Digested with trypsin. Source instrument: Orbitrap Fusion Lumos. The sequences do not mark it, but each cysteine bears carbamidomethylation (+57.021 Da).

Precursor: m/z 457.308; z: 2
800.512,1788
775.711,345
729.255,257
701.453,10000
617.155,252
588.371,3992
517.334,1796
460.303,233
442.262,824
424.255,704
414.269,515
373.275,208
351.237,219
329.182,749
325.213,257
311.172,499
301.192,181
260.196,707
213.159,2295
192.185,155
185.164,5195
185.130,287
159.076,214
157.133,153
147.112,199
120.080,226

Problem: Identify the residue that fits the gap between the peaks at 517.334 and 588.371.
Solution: Difference 71.037, in line with alanine (A) (residue mass 71.037).

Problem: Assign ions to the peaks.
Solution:
y1: 147.112
a2: 185.164
b2: 213.159
y2: 260.196
internal IAGS: 329.182
y3: 373.275
y5: 517.334
y6: 588.371
y7: 701.453

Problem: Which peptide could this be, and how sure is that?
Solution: {"LVIAGSILK": 0.99}

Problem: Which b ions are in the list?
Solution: b2.

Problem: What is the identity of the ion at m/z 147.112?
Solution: The peak at m/z 147.112 is assigned to y1, which represents the last residue (K), charge 1+.

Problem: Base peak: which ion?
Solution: m/z 701.453 = y7; the last 7 residues (IAGSILK), charge 1+.